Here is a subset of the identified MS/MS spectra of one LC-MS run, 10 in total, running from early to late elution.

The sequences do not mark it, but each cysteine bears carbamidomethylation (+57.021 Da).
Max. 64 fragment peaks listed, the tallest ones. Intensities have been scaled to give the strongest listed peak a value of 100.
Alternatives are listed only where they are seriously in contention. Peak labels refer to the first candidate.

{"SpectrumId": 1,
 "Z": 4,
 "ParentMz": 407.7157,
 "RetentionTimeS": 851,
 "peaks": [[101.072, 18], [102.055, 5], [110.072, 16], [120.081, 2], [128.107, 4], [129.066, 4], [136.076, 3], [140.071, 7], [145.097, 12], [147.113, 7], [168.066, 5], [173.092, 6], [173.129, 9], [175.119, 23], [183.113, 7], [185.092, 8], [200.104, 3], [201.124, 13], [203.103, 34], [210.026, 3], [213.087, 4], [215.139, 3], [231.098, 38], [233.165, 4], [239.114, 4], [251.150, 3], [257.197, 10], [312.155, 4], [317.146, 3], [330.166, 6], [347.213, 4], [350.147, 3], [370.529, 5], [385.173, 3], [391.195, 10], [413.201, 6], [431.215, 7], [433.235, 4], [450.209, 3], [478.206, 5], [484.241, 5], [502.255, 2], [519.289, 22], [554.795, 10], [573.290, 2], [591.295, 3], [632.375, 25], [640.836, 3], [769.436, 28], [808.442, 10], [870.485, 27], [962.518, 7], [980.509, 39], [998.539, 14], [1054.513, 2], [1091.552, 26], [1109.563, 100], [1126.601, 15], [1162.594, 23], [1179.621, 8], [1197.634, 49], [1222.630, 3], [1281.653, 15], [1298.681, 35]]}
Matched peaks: 175.12 (y1), 391.20 (y3), 519.29 (y4), 632.38 (y5), 769.44 (y6), 870.49 (y7), 998.54 (y8), 1126.60 (y9), 1197.63 (y10), 1298.68 (y11), 231.10 (b2), 330.17 (b3), 431.22 (b4), 502.26 (b5), 1109.56 (b10), 554.80 (y9-H2O^2), 1179.62 (y10-H2O), 1281.65 (y11-NH3), 640.84 (y11-H2O^2), 213.09 (b2-H2O), 312.16 (b3-H2O), 413.20 (b4-H2O), 484.24 (b5-H2O), 1091.55 (b10-H2O), 203.10 (a2), 145.10 (TA-CO internal), 173.09 (TA internal), 173.13 (VT-CO internal), 183.11 (VT-H2O internal), 200.10 (AQ internal), 201.12 (VT internal), 239.11 (TH internal), 251.15 (HL internal), 101.07 (imm Q), 102.06 (imm E), 110.07 (imm H)
Top candidate: TEVTAQQTHLKTDR
ID confidence: confident
From protein: Uncharacterized protein (ACA1_296050, L8HLH1)
Stretches of unproven order: T1-E2, T12-D13

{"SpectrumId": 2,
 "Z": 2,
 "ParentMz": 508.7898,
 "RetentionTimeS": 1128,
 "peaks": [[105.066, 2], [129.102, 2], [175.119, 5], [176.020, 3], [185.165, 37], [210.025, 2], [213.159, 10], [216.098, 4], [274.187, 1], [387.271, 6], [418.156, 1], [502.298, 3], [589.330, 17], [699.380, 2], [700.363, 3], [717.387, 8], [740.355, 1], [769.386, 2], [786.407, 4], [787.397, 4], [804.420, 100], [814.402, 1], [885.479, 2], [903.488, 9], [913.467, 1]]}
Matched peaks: 175.12 (y1), 274.19 (y2), 387.27 (y3), 502.30 (y4), 589.33 (y5), 717.39 (y6), 804.42 (y7), 903.49 (y8), 213.16 (b2), 699.38 (y6-H2O), 700.36 (y6-NH3), 786.41 (y7-H2O), 787.40 (y7-NH3), 885.48 (y8-H2O), 185.17 (a2), 216.10 (SQ internal), 418.16 (SQSD internal)
Top candidate: LVSQSDIVR
ID confidence: confident
Stretches of unproven order: none

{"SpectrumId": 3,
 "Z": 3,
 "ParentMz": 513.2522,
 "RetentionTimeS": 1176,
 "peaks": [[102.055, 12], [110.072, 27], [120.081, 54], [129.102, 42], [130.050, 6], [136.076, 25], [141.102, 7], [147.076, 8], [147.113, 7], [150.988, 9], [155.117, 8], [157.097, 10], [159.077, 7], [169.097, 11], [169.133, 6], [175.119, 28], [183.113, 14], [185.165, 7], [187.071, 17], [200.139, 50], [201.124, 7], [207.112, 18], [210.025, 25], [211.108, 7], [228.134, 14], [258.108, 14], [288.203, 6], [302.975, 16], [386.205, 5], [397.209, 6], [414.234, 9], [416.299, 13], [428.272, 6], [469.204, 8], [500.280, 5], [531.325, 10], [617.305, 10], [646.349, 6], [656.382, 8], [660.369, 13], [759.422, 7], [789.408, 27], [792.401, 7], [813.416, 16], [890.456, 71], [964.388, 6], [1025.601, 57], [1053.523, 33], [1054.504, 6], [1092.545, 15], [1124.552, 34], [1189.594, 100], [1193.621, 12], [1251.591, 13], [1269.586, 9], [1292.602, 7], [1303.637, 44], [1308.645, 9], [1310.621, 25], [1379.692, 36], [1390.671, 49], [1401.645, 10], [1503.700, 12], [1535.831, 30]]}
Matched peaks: 175.12 (y1), 416.30 (y3), 531.33 (y4), 660.37 (y5), 789.41 (y6), 890.46 (y7), 1053.52 (y8), 1124.55 (y9), 1310.62 (y11), 228.13 (b2), 386.21 (y6-H2O^2), 1292.60 (y11-H2O), 211.11 (b2-NH3), 200.14 (a2), 258.11 (GEA internal), 102.06 (imm E), 136.08 (imm Y)
Top candidate: NLGEAYTEEDLKR
ID confidence: probable
From protein: Polyadenylate-binding protein (ACA1_234620, L8H0I0)
Stretches of unproven order: N1-L2, G3-E4, L11-K12

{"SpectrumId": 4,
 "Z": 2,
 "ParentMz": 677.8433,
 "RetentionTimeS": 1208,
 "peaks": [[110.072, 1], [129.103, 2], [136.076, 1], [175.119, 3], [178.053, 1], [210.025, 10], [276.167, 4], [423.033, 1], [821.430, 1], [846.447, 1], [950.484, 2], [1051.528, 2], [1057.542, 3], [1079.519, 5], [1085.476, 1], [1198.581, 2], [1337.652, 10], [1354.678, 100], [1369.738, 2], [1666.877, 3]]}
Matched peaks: 175.12 (y1), 276.17 (y2), 1085.48 (y9), 1198.58 (y10), 821.43 (b7), 950.48 (b8), 1079.52 (b9), 1051.53 (a9), 1354.68 (p), 136.08 (imm Y)
Top candidate: RISGMIYEETR
ID confidence: probable
From protein: Histone H4 (ACA1_265870, L8HII7)
Stretches of unproven order: S3-Y7

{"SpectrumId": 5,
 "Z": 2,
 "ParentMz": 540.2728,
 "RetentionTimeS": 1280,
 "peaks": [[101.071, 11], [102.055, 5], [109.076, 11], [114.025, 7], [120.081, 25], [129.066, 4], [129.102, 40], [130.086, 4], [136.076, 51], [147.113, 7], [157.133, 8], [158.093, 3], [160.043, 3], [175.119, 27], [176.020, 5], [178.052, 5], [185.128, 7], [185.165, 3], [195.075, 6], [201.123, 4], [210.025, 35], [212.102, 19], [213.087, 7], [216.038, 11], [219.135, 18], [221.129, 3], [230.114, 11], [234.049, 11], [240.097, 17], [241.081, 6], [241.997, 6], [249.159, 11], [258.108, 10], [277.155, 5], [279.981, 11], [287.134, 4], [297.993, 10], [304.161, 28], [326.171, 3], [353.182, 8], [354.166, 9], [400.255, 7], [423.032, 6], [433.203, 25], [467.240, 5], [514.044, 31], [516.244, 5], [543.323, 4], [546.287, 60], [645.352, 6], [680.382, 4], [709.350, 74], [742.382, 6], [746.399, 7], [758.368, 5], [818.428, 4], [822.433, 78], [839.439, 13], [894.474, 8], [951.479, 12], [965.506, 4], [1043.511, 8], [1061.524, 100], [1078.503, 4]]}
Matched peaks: 175.12 (y1), 304.16 (y2), 433.20 (y3), 546.29 (y4), 709.35 (y5), 822.43 (y6), 951.48 (y7), 258.11 (b2), 158.09 (y1-NH3), 287.13 (y2-NH3), 467.24 (y7-H2O^2), 240.10 (b2-H2O), 241.08 (b2-NH3), 353.18 (b3-H2O), 354.17 (b3-NH3), 516.24 (b4-H2O), 758.37 (b6-H2O), 101.07 (a1), 230.11 (a2), 249.16 (LY-CO internal), 277.16 (LY internal), 102.06 (imm E), 136.08 (imm Y)
Top candidate: QELYLEER
ID confidence: confident
From protein: Uncharacterized protein (ACA1_142840, L8HBI7)
Stretches of unproven order: none

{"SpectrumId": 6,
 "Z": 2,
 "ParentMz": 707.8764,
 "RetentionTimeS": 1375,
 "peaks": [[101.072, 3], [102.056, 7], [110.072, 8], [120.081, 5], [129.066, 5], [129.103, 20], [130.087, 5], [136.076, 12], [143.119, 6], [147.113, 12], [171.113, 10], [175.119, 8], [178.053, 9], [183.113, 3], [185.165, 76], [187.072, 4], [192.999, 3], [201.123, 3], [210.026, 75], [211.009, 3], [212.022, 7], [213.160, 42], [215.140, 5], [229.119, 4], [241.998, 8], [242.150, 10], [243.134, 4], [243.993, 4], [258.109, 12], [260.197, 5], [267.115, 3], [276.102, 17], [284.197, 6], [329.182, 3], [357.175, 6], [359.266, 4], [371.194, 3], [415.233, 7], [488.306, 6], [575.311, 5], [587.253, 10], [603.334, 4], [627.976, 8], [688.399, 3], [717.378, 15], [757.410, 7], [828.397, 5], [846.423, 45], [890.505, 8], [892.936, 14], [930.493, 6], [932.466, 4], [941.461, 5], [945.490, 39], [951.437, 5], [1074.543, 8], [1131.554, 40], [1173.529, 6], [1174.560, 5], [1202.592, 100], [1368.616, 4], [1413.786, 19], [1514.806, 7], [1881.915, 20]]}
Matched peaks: 147.11 (y1), 260.20 (y2), 359.27 (y3), 488.31 (y4), 603.33 (y5), 717.38 (y6), 846.42 (y7), 945.49 (y8), 1074.54 (y9), 1131.55 (y10), 1202.59 (y11), 213.16 (b2), 284.20 (b3), 129.10 (y1-H2O), 130.09 (y1-NH3), 185.17 (a2), 101.07 (AG-CO internal), 129.07 (AG internal), 143.12 (VA-CO internal), 171.11 (VA internal), 187.07 (GE internal), 201.12 (EV-CO internal), 229.12 (EV internal), 258.11 (AGE internal), 357.18 (VAGE internal), 102.06 (imm E)
Top candidate: LVAGEVENDEVLK
ID confidence: confident
From protein: Transmembrane protein (ACA1_078480, L8GS80)
Stretches of unproven order: L1-V2

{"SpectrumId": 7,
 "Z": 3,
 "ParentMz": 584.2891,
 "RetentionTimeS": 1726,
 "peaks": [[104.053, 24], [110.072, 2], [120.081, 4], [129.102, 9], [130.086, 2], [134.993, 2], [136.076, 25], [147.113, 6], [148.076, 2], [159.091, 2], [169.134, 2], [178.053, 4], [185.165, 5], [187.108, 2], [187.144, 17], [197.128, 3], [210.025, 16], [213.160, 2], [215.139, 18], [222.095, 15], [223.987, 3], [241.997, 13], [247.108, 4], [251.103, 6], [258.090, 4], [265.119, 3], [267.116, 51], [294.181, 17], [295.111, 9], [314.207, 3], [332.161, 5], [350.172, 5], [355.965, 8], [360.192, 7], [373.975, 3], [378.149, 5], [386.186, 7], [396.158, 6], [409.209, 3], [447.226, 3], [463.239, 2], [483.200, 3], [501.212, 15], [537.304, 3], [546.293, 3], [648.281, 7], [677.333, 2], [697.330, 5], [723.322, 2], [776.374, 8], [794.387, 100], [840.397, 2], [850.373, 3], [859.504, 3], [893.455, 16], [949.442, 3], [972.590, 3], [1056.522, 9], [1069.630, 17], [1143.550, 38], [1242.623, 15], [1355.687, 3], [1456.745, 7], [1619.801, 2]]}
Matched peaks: 147.11 (y1), 294.18 (y2), 409.21 (y3), 537.30 (y4), 697.33 (y5), 794.39 (y6), 893.46 (y7), 447.23 (y7^2), 1056.52 (y8), 1143.55 (y9), 1242.62 (y10), 1355.69 (y11), 1456.75 (y12), 1619.80 (y13), 295.11 (b2), 396.16 (b3), 129.10 (y1-H2O), 130.09 (y1-NH3), 776.37 (y6-H2O), 378.15 (b3-H2O), 677.33 (b6-H2O), 840.40 (b7-H2O), 267.12 (a2), 169.13 (VP-CO internal), 185.17 (LV-CO internal), 187.11 (VS internal), 187.14 (TL-CO internal), 197.13 (VP internal), 213.16 (LV internal), 215.14 (TL internal), 247.11 (YT-H2O internal), 251.10 (SY internal), 258.09 (PC internal), 265.12 (YT internal), 314.21 (TLV internal), 332.16 (VSY-H2O internal), 350.17 (VSY internal), 360.19 (YVP internal), 386.19 (PCK internal), 501.21 (PCKD internal), 648.28 (PCKDF internal), 104.05 (imm M), 120.08 (imm F), 136.08 (imm Y)
Top candidate: MYTLVSYVPCKDFK
ID confidence: confident
From protein: Ribosomal protein L31e, putative (ACA1_119160, L8HJ84)
Stretches of unproven order: none

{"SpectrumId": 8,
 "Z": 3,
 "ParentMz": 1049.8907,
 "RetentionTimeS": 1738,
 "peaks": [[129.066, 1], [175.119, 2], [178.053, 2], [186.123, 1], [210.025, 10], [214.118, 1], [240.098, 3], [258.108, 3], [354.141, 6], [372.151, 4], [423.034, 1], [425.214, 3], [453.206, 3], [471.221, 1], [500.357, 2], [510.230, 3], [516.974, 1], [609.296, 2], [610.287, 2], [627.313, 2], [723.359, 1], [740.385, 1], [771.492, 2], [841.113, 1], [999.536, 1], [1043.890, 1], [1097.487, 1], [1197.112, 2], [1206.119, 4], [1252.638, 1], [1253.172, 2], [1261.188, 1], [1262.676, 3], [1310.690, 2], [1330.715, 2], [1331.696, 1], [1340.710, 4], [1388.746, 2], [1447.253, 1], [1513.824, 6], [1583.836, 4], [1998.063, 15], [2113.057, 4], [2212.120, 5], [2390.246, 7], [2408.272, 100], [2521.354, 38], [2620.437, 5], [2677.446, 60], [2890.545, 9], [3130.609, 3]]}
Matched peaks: 175.12 (y1), 500.36 (y4), 771.49 (y6), 1513.82 (y13), 1998.06 (y17), 999.54 (y17^2), 2113.06 (y18), 2212.12 (y19), 2408.27 (y21), 2521.35 (y22), 1261.19 (y22^2), 2620.44 (y23), 1310.69 (y23^2), 2677.45 (y24), 1388.75 (y25^2), 2890.55 (y26), 258.11 (b2), 372.15 (b3), 471.22 (b4), 627.31 (b6), 740.39 (b7), 2390.25 (y21-H2O), 1330.72 (y24-NH3^2), 240.10 (b2-H2O), 354.14 (b3-H2O), 453.21 (b4-H2O), 510.23 (b5-H2O), 609.30 (b6-H2O), 610.29 (b6-NH3), 723.36 (b7-NH3), 1043.89 (p-H2O^3), 186.12 (NV-CO internal), 214.12 (NV internal)
Top candidate: EQNVGVLPVVDNNQKPCGIVTDRDIVLR
ID confidence: probable
From protein: CBS domain containing protein (ACA1_246090, L8GMN2)
Stretches of unproven order: E1-Q2, P8-V9, N12-K15, P16-D22, R23-D24, I25-L27

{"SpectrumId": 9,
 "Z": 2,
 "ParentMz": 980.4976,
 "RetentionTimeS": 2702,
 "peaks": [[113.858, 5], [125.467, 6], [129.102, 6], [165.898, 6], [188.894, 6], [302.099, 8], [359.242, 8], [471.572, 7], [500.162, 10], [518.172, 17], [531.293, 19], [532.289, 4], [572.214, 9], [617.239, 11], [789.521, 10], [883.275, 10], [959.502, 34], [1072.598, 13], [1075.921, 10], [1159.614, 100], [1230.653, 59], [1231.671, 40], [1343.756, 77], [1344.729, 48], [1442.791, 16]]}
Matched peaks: 359.24 (y3), 531.29 (y5), 959.50 (y9), 1072.60 (y10), 1159.61 (y11), 1230.65 (y12), 1343.76 (y13), 518.17 (b5), 617.24 (b6), 500.16 (b5-H2O), 302.10 (DDA internal)
Top candidate: SEDDAVLASLTEVVGDLAR
ID confidence: probable
From protein: Vacuolar protein 8 (ACA1_119230, L8HMP1)
Stretches of unproven order: S1-A5, T11-V14, G15-D16, L17-R19

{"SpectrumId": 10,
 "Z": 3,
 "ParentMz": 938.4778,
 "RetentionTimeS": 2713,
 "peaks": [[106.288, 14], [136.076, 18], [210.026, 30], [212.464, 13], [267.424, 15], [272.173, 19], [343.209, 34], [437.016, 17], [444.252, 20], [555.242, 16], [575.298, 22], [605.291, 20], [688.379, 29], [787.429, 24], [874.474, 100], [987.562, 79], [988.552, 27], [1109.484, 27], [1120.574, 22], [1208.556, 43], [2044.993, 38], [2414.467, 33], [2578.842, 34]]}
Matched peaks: 272.17 (y2), 343.21 (y3), 444.25 (y4), 575.30 (y5), 688.38 (y6), 874.47 (y8), 987.56 (y9), 1109.48 (b11), 555.24 (b11^2), 1208.56 (b12)
Top candidate: LHADDVASDANVFATDAILSVLMTAPR
ID confidence: probable
From protein: Eukaryotic translation initiation factor 3 subunit D (ACA1_360900, L8HC00)
Stretches of unproven order: L1-N11, F13-I18, S20-V21, P26-R27

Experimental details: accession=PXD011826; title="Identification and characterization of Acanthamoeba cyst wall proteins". Derived from Acanthamoeba castellanii str. Neff. Conditions of this sample: strain: Neff; material: purified mature cyst walls. Peptides were produced with trypsin as the protease.